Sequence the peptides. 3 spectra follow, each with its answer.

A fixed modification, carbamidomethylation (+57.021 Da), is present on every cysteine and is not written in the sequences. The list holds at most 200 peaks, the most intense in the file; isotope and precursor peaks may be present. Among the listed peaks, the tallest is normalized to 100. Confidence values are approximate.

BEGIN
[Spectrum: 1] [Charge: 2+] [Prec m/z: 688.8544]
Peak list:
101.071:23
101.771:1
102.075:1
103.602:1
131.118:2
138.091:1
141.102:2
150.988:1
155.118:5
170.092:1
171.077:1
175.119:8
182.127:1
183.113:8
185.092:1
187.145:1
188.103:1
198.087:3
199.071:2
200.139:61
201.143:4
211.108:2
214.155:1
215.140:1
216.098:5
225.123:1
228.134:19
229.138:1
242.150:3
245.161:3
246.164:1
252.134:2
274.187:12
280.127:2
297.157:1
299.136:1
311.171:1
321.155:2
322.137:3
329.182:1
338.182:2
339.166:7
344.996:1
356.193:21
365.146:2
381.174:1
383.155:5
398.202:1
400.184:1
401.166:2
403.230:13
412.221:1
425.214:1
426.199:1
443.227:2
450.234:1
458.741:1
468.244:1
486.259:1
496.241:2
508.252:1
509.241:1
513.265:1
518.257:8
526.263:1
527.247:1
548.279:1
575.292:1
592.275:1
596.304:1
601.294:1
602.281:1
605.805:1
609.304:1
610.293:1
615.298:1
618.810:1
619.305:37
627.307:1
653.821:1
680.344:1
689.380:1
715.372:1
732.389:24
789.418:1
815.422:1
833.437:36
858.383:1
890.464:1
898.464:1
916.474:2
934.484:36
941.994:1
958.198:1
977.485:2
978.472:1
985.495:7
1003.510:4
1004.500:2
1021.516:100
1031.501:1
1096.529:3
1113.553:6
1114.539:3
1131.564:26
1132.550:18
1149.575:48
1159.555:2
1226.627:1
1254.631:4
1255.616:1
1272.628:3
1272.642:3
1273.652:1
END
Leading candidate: NLQSTTITDEVR, very strong
Molecular formula: C56H97N17O23 | Protein's organism: Flavobacterium johnsoniae | Precursor neutral mass: 1375.694 Da
Identified fragments: 175.119 y_1, 274.187 y_2, 403.230 y_3, 518.257 y_4, 619.305 y_5, 732.389 y_6, 833.437 y_7, 934.484 y_8, 1021.516 y_9, 1149.575 y_10, 575.292 y_10(2+), 228.134 b_2, 356.193 b_3, 443.227 b_4, 601.294 y_5-18, 602.281 y_5-17, 815.422 y_7-18, 916.474 y_8-18, 458.741 y_8-18(2+), 1003.510 y_9-18, 1131.564 y_10-18, 1132.550 y_10-17, 211.108 b_2-17, 338.182 b_3-18, 339.166 b_3-17, 425.214 b_4-18, 426.199 b_4-17, 526.263 b_5-18, 527.247 b_5-17, 627.307 b_6-18, 200.139 a_2, 680.344 parent-17(2+), 187.145 internal TI-28, 188.103 internal QS-28, 198.087 internal QS-18, 214.155 internal LQ-28, 215.140 internal TI, 216.098 internal QS, 242.150 internal LQ, 311.171 internal LQS-18, 329.182 internal LQS, 101.071 immonium Q, 102.075 immonium Q 13C, 201.143 a_2 13C, 229.138 b_2 13C

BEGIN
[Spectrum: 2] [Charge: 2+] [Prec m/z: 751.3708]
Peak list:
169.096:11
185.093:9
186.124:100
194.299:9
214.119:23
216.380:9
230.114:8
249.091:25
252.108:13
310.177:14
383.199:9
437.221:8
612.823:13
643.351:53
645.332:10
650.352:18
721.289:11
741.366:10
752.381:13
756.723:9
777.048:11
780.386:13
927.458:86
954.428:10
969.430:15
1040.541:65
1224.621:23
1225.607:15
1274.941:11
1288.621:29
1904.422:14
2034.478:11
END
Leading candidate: NVTM[Oxidation]LFENNIYK, strong
Molecular formula: C67H104N16O21S | Protein's organism: Flavobacterium johnsoniae | Precursor neutral mass: 1500.727 Da
Identified fragments: 310.177 y_2, 780.386 y_6, 927.458 y_7, 1040.541 y_8, 1288.621 y_10, 214.119 b_2, 1224.621 y_10-64, 186.124 a_2, 249.091 internal TM[Oxidation]

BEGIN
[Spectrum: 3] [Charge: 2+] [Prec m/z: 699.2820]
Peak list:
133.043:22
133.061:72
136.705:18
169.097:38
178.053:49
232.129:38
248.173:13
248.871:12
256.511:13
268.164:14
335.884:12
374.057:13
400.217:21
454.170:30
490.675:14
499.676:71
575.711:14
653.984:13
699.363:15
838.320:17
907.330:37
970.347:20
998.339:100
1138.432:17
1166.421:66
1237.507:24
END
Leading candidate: ERYDCNCPAVN, strong
Molecular formula: C55H84N18O21S2 | Protein's organism: Flavobacterium johnsoniae | Precursor neutral mass: 1396.549 Da
Identified fragments: 133.061 y_1, 232.129 y_2, 400.217 y_4, 838.320 b_6, 998.339 b_7, 499.676 b_7(2+), 1166.421 b_9, 490.675 b_7-18(2+), 970.347 a_7, 1138.432 a_9, 169.097 internal PA, 268.164 internal PAV, 133.043 immonium C(cam)

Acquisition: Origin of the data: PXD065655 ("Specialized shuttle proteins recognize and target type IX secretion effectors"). Organism: Flavobacterium johnsoniae. Proteolysis was carried out with trypsin. The instrument was Q Exactive Plus. Where isotope peaks gave a fragment's charge, it was converted to its singly charged m/z.